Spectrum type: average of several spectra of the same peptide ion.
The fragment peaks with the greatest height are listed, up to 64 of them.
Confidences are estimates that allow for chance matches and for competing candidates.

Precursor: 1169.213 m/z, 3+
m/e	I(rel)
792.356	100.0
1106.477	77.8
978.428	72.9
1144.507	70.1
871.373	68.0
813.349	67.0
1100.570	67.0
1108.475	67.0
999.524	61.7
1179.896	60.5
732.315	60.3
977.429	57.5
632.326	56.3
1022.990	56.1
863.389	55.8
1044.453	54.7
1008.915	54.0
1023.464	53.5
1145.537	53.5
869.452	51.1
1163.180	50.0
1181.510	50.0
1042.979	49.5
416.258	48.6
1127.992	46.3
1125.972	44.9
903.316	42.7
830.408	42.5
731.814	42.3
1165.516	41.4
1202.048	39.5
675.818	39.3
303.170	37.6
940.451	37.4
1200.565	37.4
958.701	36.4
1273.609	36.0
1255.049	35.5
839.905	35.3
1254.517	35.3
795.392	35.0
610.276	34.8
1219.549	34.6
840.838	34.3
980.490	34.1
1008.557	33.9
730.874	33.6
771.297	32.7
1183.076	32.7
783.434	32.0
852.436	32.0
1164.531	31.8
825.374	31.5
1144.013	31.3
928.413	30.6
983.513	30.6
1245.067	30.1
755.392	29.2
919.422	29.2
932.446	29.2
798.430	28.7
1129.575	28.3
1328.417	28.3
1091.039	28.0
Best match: SEILQNLAEFQ(+0.98)FSC(+57.02)VLYN(+0.98)GALENAC(+57.02)SELGAR (0.98)
Chemical formula: C151H233N39O53S2
Calculated monoisotopic mass: 3504.6177 Da
Bond coverage: 16 of 30
Peak labels: 303.170 (y3); 416.258 (y4); 632.326 (y6); 792.356 (y7); 863.389 (y8); 977.429 (y9); 1106.477 (y10); 1219.549 (y11); 610.276 (y11++); 731.814 (y14++); 813.349 (y15++); 919.422 (y17++); 1042.979 (y19++); 1254.517 (y22++); 798.430 (b7); 869.452 (b8); 1145.537 (b10); 852.436 (b8-NH3); 980.490 (b9-H2O); 1163.180 (precursor-H2O+++); 732.315 (y14++ M+1)

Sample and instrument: Sample: Zea mays. Fragmented using CID.